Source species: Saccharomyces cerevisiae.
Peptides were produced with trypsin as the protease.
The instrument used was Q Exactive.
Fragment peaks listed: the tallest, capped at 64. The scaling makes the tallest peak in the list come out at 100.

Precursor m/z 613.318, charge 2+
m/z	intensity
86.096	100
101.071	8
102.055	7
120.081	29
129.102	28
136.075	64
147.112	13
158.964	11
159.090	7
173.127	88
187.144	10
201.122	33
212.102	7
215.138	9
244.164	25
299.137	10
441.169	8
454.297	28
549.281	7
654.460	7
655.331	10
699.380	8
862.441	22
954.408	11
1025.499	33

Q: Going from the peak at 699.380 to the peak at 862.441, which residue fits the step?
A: The gap equals 163.061 and corresponds to tyrosine (Y), which has a residue mass of 163.063.

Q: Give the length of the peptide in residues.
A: It has 10 residues.

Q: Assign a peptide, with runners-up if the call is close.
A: TVYYNMPLPK (confidence 99%)

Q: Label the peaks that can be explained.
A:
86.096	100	imm L/I
101.071	8	unknown
102.055	7	unknown
120.081	29	unknown
129.102	28	y1-H2O
136.075	64	imm Y
147.112	13	y1
158.964	11	unknown
159.090	7	unknown
173.127	88	a2
187.144	10	unknown
201.122	33	b2
212.102	7	unknown
215.138	9	unknown
244.164	25	y2
299.137	10	unknown
441.169	8	unknown
454.297	28	y4
549.281	7	unknown
654.460	7	unknown
655.331	10	unknown
699.380	8	y6
862.441	22	y7
954.408	11	unknown
1025.499	33	y8

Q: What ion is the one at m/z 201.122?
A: m/z 201.122 is assigned as b2, that is, the first 2 residues (TV), charge 1+.

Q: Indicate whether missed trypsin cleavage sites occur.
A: None present.

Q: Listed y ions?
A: y1, y2, y4, y6, y7 and y8.